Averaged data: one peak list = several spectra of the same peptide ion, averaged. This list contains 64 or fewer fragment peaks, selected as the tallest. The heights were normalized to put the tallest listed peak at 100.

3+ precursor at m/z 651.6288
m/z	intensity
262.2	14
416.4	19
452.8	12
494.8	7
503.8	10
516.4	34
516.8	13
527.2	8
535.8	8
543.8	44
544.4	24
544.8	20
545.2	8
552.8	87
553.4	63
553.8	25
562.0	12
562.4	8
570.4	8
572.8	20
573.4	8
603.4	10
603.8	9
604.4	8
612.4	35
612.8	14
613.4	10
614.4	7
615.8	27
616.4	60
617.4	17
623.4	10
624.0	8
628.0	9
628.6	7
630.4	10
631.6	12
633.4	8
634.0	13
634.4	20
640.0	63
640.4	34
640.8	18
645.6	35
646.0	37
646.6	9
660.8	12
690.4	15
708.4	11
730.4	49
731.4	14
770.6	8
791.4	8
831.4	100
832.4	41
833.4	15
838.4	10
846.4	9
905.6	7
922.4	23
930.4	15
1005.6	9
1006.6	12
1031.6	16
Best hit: EDEGNYTITVTNPAGEDK, firm
Mods: none
Molecular formula: C81H125N21O35
Calculated mass: 1951.8647 Da
Bonds covered: 8 of 17
Interpreted peaks: 831.4 = y8, 552.8 = b10-H2O^2, 616.4 = y6, 730.4 = y7, 832.4 = y8 isotope, 646.0 = prec-H2O^3, 612.4 = b11^2, 516.4 = y10^2, 922.4 = b8, 572.8 = y11^2, 416.4 = y8^2, 617.4 = y6 isotope, 1031.6 = y10, 930.4 = y9, 262.2 = y2, 731.4 = y7 isotope, 562.0 = b10^2, 708.4 = b6, 623.4 = y12^2, 603.4 = b11-H2O^2, 527.2 = b5-H2O, 791.4 = b7-H2O

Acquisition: Organism of origin: Danio rerio. Peptides were fragmented with CID. Fragment tolerance: 0.5 m/z.